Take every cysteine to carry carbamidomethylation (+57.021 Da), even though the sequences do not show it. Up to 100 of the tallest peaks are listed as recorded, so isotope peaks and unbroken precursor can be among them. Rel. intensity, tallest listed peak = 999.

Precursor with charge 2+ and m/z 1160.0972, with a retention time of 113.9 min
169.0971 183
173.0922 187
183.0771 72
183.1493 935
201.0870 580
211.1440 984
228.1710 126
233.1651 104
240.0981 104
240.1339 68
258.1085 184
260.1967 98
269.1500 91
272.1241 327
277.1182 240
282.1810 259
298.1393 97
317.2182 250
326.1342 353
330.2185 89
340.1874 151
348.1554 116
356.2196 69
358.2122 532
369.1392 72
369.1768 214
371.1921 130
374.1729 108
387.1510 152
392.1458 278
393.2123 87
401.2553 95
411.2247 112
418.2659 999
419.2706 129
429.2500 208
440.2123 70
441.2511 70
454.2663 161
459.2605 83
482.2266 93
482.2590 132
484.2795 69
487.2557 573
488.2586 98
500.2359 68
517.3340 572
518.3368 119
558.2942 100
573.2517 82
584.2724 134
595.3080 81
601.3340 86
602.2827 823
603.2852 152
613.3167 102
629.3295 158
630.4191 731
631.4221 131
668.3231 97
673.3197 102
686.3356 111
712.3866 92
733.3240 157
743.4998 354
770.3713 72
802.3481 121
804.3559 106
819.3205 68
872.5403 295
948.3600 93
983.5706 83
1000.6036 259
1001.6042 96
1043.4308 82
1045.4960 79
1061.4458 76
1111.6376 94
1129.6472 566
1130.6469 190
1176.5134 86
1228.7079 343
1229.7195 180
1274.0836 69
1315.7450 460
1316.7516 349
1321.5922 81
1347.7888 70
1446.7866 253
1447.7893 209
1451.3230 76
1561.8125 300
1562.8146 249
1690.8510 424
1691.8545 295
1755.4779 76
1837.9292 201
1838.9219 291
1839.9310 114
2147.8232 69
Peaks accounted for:
418.27  y4
602.28  internal PEFVE
630.42  y6
201.09  b2
517.33  y5
1129.65  y10
1315.75  y12
743.50  y7
1316.75  y12 isotope
1228.71  y11
272.12  b3
872.54  y8
1000.60  y9
1446.79  y13
317.22  y3
369.18  b4
1447.79  y13 isotope
1130.65  y10 isotope
173.09  a2
1229.72  y11 isotope
733.32  internal PEFVEM
387.15  internal EQE
603.29  internal PEFVE isotope
631.42  y6 isotope
371.19  internal QEI
419.27  y4 isotope
518.34  y5 isotope
374.17  internal PEF
260.20  y2
298.14  internal EAP
1001.60  y9 isotope
1111.64  y10-H2O
983.57  y9-NH3
183.08  b2-H2O
369.14  internal EQE-H2O
356.22  internal EIL
484.28  internal QEIL
500.24  internal EQEI
Rank 1: AEAPEFVEMSVEQEILVTGIK (0.99)
Monoisotopic mass: 2318.1716 Da | Cleavages seen: 15 of 20 | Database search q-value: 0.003 | Measured neutral mass: 2318.180 Da | Stretches of unproven order: A1-E2, E5-E8, I20-K21

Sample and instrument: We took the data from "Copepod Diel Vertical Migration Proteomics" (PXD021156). Experimental condition: organism: Pleuromamma xiphias; material: whole body (single copepod); setting: open ocean, subtropical Atlantic, plankton tow. Proteins were digested with trypsin. How were the spectra acquired? On Q Exactive, using HCD.